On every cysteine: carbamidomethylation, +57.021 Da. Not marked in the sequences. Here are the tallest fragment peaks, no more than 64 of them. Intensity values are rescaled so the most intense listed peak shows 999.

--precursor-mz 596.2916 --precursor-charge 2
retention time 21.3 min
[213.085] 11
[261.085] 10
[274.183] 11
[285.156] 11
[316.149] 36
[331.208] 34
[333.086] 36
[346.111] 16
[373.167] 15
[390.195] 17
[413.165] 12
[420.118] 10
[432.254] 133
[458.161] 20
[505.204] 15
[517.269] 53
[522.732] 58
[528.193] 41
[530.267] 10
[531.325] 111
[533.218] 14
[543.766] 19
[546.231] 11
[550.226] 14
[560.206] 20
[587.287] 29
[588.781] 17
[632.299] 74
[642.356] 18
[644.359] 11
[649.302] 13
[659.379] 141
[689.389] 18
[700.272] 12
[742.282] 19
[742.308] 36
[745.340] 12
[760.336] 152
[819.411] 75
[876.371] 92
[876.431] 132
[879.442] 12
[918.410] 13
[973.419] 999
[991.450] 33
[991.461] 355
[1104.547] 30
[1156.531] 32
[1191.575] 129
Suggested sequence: SLDGCQVTGVR (prob. 0.99)
PTMs: only the fixed ones | Calculated mass: 1190.5714 Da | Precursor error: -2.3 ppm | Share of listed intensity explained: 47% | Protein: Large ribosomal subunit protein uL3 (rplC, Q9A8V3) | Taxon: Caulobacter vibrioides | Cleavage: one end was not made by the enzyme | Residues the ladder does not order: V10-R11
Fragment ions: {"991.461": "y9", "760.336": "b7", "659.379": "y6", "432.254": "y4", "876.431": "y8", "1191.575": "prec", "531.325": "y5", "819.411": "y7", "316.149": "b3", "742.308": "b7-18", "333.086": "internal-DGC", "331.208": "y3", "1104.547": "y10", "587.287": "prec-18(2+)", "543.766": "y10-18(2+)", "642.356": "y6-17", "373.167": "b4", "918.410": "b9", "274.183": "y2"}

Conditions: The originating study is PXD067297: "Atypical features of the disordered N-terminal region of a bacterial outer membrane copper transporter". Species of origin: Caulobacter vibrioides NA1000. The sample: strain: NA1000; medium: PYE. Proteolytic enzyme: trypsin. Acquired on timsTOF Pro.